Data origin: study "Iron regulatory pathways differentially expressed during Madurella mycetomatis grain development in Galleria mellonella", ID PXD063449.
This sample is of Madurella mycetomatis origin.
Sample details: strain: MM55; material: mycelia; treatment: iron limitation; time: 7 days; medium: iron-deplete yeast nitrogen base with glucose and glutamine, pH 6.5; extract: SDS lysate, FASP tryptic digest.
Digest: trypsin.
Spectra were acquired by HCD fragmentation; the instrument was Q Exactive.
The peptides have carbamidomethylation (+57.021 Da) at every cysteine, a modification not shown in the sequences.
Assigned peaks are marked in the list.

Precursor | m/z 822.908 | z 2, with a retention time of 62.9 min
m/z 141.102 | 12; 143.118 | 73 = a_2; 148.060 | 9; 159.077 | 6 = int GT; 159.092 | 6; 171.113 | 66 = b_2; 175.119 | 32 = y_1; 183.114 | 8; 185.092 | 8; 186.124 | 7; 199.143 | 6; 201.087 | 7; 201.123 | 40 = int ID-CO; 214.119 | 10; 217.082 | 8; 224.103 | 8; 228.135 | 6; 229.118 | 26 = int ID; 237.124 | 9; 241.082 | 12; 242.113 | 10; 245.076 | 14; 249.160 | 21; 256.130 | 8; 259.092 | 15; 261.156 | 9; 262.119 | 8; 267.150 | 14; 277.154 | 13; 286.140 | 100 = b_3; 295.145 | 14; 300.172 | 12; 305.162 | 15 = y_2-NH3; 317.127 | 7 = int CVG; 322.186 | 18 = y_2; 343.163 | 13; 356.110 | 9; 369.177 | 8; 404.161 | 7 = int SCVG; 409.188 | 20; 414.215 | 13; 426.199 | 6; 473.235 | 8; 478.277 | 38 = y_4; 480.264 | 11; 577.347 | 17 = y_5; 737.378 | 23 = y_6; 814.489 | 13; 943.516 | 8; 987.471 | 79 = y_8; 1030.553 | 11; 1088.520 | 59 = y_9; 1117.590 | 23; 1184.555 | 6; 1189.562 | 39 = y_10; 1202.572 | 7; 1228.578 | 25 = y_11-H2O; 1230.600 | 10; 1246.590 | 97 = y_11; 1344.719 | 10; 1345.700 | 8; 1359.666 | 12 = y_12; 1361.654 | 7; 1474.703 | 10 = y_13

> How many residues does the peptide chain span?
Residue count: 15.

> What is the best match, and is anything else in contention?
GIDLGTTYSCVGVFR, probability 0.99